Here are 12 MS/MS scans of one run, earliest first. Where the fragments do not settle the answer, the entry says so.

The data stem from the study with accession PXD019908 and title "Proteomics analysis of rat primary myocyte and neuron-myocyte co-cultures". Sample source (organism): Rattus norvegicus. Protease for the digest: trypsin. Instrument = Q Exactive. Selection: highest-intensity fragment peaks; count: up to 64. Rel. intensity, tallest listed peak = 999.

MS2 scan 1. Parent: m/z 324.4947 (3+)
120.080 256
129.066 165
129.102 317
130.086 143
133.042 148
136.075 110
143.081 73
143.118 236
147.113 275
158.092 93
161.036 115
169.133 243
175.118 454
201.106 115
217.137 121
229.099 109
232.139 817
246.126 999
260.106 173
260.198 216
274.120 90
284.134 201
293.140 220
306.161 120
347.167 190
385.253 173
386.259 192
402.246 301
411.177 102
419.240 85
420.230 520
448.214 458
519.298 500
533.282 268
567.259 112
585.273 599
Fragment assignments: 175.118 (y1 +R), 232.139 (y2 +G), 347.167 (y3 +N[Deamidated]), 448.214 (y4 +T), 585.273 (y5 +H), 293.140 (y5++), 274.120 (b2 +IC[Carbamidomethyl]), 158.092 (y1-NH3), 567.259 (y5-H2O), 284.134 (y5-H2O++), 246.126 (a2), 411.177 (internal C[Carbamidomethyl]IH), 133.042 (imm. C(cam))
Proposed sequence: IC[Carbamidomethyl]IHTN[Deamidated]GR
Posterior probability: 0.99
Calculated monoisotopic mass: 970.4654 Da; Observed mass: 970.462 Da; Order not fixed by the main ion series: I1-C2

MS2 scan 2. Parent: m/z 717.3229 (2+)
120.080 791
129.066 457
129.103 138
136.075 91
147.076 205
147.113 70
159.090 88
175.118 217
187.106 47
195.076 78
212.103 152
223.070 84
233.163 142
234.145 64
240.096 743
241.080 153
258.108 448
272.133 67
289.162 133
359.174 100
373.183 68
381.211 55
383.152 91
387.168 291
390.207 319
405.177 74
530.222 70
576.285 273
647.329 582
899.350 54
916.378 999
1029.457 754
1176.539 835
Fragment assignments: 175.118 (y1 +R), 289.162 (y2 +N), 390.207 (y3 +T), 576.285 (y4 +W), 647.329 (y5 +A), 916.378 (y8 +D[Dehydrated]GD), 1029.457 (y9 +L), 1176.539 (y10 +F), 258.108 (b2 +EQ), 405.177 (b3 +F), 272.133 (y2-NH3), 373.183 (y3-NH3), 899.350 (y8-NH3), 240.096 (b2-H2O), 241.080 (b2-NH3), 387.168 (b3-H2O), 383.152 (internal LD[Dehydrated]GD), 120.080 (imm. F), 159.090 (imm. W)
Proposed sequence: EQFLD[Dehydrated]GDAWTNR
Posterior probability: 0.45
Competing matches: EQFLDGD[Dehydrated]AWTNR [0.45]
The peaks do not settle the modification site.
Observed mass: 1432.631 Da

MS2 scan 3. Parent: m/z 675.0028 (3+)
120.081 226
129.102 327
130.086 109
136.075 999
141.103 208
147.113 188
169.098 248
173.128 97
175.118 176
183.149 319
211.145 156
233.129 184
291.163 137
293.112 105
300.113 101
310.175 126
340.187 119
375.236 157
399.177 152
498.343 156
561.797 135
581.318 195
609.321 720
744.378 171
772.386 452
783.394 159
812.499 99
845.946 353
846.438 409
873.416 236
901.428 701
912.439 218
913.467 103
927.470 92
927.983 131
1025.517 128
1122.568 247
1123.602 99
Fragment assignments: 147.113 (y1 +K), 310.175 (y2 +Y), 783.394 (y6), 912.439 (y7 +E), 1025.517 (y8 +L), 1122.568 (y9 +P), 561.797 (y9++), 300.113 (b2 +C[Pyro-carbamidomethyl]R), 399.177 (b3 +V), 609.321 (b5 +PI), 772.386 (b6 +Y), 901.428 (b7 +E), 129.102 (y1-H2O), 130.086 (y1-NH3), 581.318 (a5), 183.149 (internal PI-CO), 211.145 (internal PI), 293.112 (internal YE), 340.187 (internal EPL), 136.075 (imm. Y)
Proposed sequence: C[Pyro-carbamidomethyl]RVPIYEPLEMDKVYK
Posterior probability: 0.75
Observed mass: 2021.987 Da

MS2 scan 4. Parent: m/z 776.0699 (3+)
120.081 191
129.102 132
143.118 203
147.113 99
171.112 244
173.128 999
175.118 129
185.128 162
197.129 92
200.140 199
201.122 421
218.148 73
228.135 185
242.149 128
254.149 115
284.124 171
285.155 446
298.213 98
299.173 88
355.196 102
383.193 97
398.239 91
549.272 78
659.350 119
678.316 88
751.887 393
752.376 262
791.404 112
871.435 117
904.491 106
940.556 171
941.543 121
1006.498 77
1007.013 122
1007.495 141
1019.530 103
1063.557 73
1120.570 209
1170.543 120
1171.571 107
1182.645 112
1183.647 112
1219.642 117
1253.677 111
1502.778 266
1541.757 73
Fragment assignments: 147.113 (y1 +K), 218.148 (y2 +A), 1007.495 (y8), 1170.543 (y9 +Y), 871.435 (y14++), 1007.013 (y17++ +GTL), 1063.557 (y18++ +L), 201.122 (b2 +SI), 129.102 (y1-H2O), 200.140 (y2-H2O), 173.128 (a2), 120.081 (imm. F)
Proposed sequence: SILGTLTVEQ[Deamidated]IYQDRDQFAK
Posterior probability: 0.60
Competing matches: SILGTLTVEQIYQDRDQFAK selected as M+1 [0.25]
The extra dalton could be deamidation or an isotope peak.
Observed mass: 2325.188 Da

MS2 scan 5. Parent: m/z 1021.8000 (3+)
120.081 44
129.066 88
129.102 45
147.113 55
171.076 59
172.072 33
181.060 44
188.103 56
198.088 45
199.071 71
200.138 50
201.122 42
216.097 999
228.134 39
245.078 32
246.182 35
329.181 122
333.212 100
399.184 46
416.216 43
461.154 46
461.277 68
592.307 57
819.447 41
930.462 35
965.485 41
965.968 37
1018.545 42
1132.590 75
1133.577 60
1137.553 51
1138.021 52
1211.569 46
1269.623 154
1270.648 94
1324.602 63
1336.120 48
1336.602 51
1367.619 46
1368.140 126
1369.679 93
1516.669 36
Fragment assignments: 147.113 (y1 +K), 246.182 (y2 +V), 333.212 (y3 +S), 461.277 (y4 +Q), 592.307 (y5 +M), 819.447 (y7 +NL), 1018.545 (y9 +AQ), 1132.590 (y10 +N), 1269.623 (y11 +H), 965.485 (y17++), 1137.553 (y20++ +SEQ), 1367.619 (y24++), 216.097 (b2 +TN), 329.181 (b3 +I), 416.216 (b4 +S), 129.102 (y1-H2O), 930.462 (y8-NH3), 198.088 (b2-H2O), 199.071 (b2-NH3), 399.184 (b4-NH3), 188.103 (a2), 200.138 (internal NI-CO), 201.122 (internal IS), 228.134 (internal NI), 245.078 (internal DE), 461.154 (internal SDEE)
Proposed sequence: TNISDEESEQATEM[Oxidation]LVHNAQNLMQSVK selected as M+1
Posterior probability: 0.80
Observed mass: 3062.378 Da (M+1 peak)

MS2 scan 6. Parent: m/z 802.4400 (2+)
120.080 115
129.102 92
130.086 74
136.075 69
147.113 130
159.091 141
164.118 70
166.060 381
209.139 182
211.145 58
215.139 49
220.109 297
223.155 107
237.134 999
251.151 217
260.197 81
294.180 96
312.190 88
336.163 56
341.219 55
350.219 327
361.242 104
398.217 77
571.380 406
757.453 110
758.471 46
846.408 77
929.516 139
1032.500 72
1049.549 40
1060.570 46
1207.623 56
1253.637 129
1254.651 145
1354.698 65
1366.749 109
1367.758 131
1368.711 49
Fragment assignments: 147.113 (y1 +K), 260.197 (y2 +L), 361.242 (y3 +T), 571.380 (y5 +PL), 757.453 (y6 +W), 1049.549 (y8 +YE), 1253.637 (y10 +GF), 1366.749 (y11 +L), 237.134 (b2 +VH), 350.219 (b3 +L), 846.408 (b7), 1032.500 (b8 +W), 129.102 (y1-H2O), 130.086 (y1-NH3), 209.139 (a2), 211.145 (internal PL), 215.139 (internal LT), 223.155 (internal HL-CO), 251.151 (internal HL), 294.180 (internal PLT-H2O), 312.190 (internal PLT), 120.080 (imm. F), 136.075 (imm. Y), 159.091 (imm. W), 1254.651 (y10 isotope), 1367.758 (y11 isotope)
Proposed sequence: VHLGFYEWPLTLK selected as M+1
Posterior probability: 0.99
Calculated monoisotopic mass: 1601.8606 Da; Observed mass: 1602.865 Da (M+1 peak); Order not fixed by the main ion series: V1-H2, G4-F5, Y6-E7, P9-L10

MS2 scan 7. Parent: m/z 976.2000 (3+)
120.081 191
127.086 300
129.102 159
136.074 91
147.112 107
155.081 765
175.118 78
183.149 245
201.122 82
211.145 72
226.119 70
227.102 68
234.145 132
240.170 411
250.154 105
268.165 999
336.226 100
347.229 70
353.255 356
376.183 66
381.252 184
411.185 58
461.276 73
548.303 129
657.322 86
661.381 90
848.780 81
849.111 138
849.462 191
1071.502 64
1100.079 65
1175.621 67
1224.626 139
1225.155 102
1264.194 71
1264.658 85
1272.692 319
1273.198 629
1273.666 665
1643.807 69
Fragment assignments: 147.112 (y1 +K), 234.145 (y2 +S), 347.229 (y3 +L), 461.276 (y4 +N), 548.303 (y5 +S), 661.381 (y6 +L), 1175.621 (y20++), 1272.692 (y22++ +PP), 155.081 (b2 +GP), 268.165 (b3 +I), 381.252 (b4 +L), 129.102 (y1-H2O), 250.154 (b3-H2O), 127.086 (a2), 240.170 (a3), 353.255 (a4), 183.149 (internal PI-CO), 201.122 (internal LS), 211.145 (internal PI), 227.102 (internal PE), 411.185 (internal PPES), 657.322 (internal PPESFV), 120.081 (imm. F), 136.074 (imm. Y), 1273.198 (y22++ isotope)
Proposed sequence: GPILPPESFVVLYRPNQDQILSNLSK selected as M+2
Posterior probability: 0.90
Calculated monoisotopic mass: 2923.5807 Da; Observed mass: 2925.578 Da (M+2 peak); Order not fixed by the main ion series: G1-P2, E7-I20

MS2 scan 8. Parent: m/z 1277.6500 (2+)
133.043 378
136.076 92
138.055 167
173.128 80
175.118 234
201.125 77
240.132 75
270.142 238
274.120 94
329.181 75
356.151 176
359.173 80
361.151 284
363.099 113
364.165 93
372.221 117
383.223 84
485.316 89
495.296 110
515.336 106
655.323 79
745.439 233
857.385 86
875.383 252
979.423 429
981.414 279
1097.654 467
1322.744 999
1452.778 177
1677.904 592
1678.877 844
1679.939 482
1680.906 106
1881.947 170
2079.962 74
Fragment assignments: 175.118 (y1 +R), 515.336 (y4 +NLL), 745.439 (y6 +MV), 1097.654 (y10), 1322.744 (y13 +PGA), 1677.904 (y16 +PEE), 875.383 (b9), 495.296 (b6-H2O), 655.323 (b7-H2O), 857.385 (b9-H2O), 329.181 (internal GTGL), 361.151 (internal LC[Carbamidomethyl]S), 363.099 (internal C[Carbamidomethyl]SD), 133.043 (imm. C(cam))
Proposed sequence: LAGTGLC[Carbamidomethyl]SDPEEPGAPAAIMVNLLR selected as M+2
Posterior probability: 0.90
Calculated monoisotopic mass: 2551.2774 Da; Observed mass: 2553.285 Da (M+2 peak); Order not fixed by the main ion series: L1-D9, P10-E12, P13-A15, P16-I19, M20-V21, N22-L24

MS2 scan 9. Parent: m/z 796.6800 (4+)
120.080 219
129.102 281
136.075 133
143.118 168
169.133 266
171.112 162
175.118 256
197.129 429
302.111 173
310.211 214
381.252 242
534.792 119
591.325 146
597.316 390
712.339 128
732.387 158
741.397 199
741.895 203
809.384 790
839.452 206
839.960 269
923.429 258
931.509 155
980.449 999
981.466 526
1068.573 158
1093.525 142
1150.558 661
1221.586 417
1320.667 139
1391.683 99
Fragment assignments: 175.118 (y1 +R), 597.316 (y4 +QFF), 712.339 (y5 +D), 809.384 (y6 +P), 923.429 (y7 +N), 980.449 (y8 +G), 1093.525 (y9 +L), 1150.558 (y10 +G), 1221.586 (y11 +A), 1320.667 (y12 +V), 1391.683 (y13 +A), 1068.573 (b10), 534.792 (b10++), 591.325 (b11++ +L), 741.397 (b15++), 839.452 (b17++ +PV), 931.509 (b19++ +IA), 732.387 (b15-H2O++), 143.118 (internal VA-CO), 169.133 (internal PV-CO), 171.112 (internal VA), 197.129 (internal PV), 310.211 (internal PVI), 120.080 (imm. F), 136.075 (imm. Y), 741.895 (b15++ isotope), 839.960 (b17++ isotope)
Proposed sequence: MKYPHLVAGALAASAPVIAVAGLGNPDQFFR selected as M+2
Posterior probability: 0.99
Calculated monoisotopic mass: 3180.6906 Da; Observed mass: 3182.691 Da (M+2 peak); Order not fixed by the main ion series: M1-A10, A12-A15, P16-V17, Q28-F30

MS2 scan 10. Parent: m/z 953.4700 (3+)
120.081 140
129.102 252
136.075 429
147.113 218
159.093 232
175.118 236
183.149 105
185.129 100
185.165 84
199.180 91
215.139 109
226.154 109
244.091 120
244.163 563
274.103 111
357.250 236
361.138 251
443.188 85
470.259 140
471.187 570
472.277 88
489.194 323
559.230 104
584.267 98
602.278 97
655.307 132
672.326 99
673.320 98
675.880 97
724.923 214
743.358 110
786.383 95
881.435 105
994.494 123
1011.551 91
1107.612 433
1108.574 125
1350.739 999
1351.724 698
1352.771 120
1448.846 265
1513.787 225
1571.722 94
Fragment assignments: 147.113 (y1 +K), 244.163 (y2 +P), 357.250 (y3 +L), 1011.551 (y8), 1350.739 (y11 +PLE), 675.880 (y11++), 1513.787 (y12 +Y), 361.138 (b4), 489.194 (b6 +GA), 602.278 (b7 +I), 673.320 (b8 +A), 129.102 (y1-H2O), 226.154 (y2-H2O), 471.187 (b6-H2O), 584.267 (b7-H2O), 655.307 (b8-H2O), 185.129 (internal AI), 215.139 (internal LT), 244.091 (internal DGA), 274.103 (internal GTD), 120.081 (imm. F), 136.075 (imm. Y)
Proposed sequence: SGTDGAIALTGVDDAYPLEEFQHLLPK selected as M+1
Posterior probability: 0.90
Calculated monoisotopic mass: 2856.4182 Da; Observed mass: 2857.388 Da (M+1 peak); Order not fixed by the main ion series: S1-D4, G5-A6, L9-A15, P17-E19, E20-L24

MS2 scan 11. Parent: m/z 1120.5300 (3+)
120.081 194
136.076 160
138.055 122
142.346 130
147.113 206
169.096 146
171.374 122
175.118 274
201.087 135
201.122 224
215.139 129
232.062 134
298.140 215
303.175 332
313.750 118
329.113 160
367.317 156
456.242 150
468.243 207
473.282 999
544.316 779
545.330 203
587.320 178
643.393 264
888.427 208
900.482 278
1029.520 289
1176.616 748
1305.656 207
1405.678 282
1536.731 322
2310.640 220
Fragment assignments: 175.118 (y1 +R), 303.175 (y2 +Q), 473.282 (y4 +GL), 544.316 (y5 +A), 643.393 (y6 +V), 900.482 (y8 +QE), 1029.520 (y9 +E), 1405.678 (y12 +TQF), 1536.731 (y13 +M), 888.427 (b8), 215.139 (a2), 201.087 (internal EA), 201.122 (internal SL), 120.081 (imm. F)
Proposed sequence: LESTENTLQEATSSMSLMTQFEQEVAGLQR selected as M+1
Posterior probability: 0.85
Calculated monoisotopic mass: 3357.5705 Da; Observed mass: 3358.568 Da (M+1 peak); Order not fixed by the main ion series: L1-L8, Q9-L17, T19-F21, Q23-E24, G27-L28

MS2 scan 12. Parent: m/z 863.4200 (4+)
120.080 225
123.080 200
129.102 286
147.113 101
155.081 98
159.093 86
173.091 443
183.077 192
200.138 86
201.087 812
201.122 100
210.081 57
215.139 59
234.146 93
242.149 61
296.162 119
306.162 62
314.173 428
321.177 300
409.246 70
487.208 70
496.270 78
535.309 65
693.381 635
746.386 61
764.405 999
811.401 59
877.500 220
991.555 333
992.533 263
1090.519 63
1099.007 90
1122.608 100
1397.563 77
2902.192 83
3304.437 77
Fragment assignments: 147.113 (y1 +K), 234.146 (y2 +S), 321.177 (y3 +S), 535.309 (y5 +TL), 693.381 (y7 +GT), 764.405 (y8 +A), 877.500 (y9 +I), 992.533 (y10 +N[Deamidated]), 201.087 (b2 +EA), 314.173 (b3 +L), 129.102 (y1-H2O), 183.077 (b2-H2O), 296.162 (b3-H2O), 409.246 (b4-H2O), 496.270 (b5-H2O), 811.401 (b16-NH3++), 1099.007 (b20-H2O++), 173.091 (a2), 201.122 (internal LS), 215.139 (internal TL), 242.149 (internal IAG), 120.080 (imm. F), 159.093 (imm. W)
Proposed sequence: EALLSSAVDHGSDEVKFWQDLMN[Deamidated]IAGTTLSSK
Posterior probability: 0.65
Competing matches: EALLSSAVDHGSDEVKFWQDLMNIAGTTLSSK selected as M+1 [0.15]; EALLSSAVDHGSDEVKFWQ[Deamidated]DLMNIAGTTLSSK [0.10]
The extra dalton could be deamidation or an isotope peak.
Observed mass: 3449.651 Da